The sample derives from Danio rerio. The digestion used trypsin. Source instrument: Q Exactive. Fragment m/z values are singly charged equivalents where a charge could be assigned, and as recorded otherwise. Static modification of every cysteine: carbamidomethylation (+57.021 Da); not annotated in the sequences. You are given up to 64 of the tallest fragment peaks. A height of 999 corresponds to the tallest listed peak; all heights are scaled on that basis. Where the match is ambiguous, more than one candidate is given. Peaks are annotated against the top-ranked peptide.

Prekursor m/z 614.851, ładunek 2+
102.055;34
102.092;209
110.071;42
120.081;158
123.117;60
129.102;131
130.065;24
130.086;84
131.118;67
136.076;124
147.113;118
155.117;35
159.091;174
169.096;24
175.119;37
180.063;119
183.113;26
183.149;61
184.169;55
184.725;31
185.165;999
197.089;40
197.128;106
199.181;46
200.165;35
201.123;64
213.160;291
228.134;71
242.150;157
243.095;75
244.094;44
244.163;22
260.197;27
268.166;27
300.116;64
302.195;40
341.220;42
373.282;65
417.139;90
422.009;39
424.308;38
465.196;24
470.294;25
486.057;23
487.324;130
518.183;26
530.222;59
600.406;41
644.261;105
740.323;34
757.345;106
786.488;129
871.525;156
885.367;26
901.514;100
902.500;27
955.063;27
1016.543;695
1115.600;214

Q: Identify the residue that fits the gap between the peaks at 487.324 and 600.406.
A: The step is 113.082; leucine or isoleucine (L/I) has residue mass 113.084 and matches it.

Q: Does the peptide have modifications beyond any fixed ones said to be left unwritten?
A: Nope.

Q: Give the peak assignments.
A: 185.165 [a2] | 1016.543 [y8] | 213.160 [b2] | 1115.600 [y9] | 159.091 [Imm-W] | 129.102 [y1-H2O] | 487.324 [y4] | 786.488 [y6] | 147.113 [y1] | 901.514 [y7] | 417.139 [internal DDW] | 130.086 [y1-NH3] | 228.134 [internal LN] | 373.282 [y3] | 530.222 [internal DDWL] | 341.220 [internal LNL] | 600.406 [y5] | 260.197 [y2] | 470.294 [y4-NH3]

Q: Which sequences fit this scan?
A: IVDDWLNLLK (confident, 99%)

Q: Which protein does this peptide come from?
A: Protein tyrosine phosphatase 4A2b (ptp4a2b, Q5U3R3), residues 83 to 92 (other genes whose proteins hold it: 1).

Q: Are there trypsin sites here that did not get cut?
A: None.

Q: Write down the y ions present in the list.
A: y1, y2, y3, y4, y5, y6, y7, y8 and y9.

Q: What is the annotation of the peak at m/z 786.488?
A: m/z 786.488, ion y6, the last 6 residues (WLNLLK), charge 1+.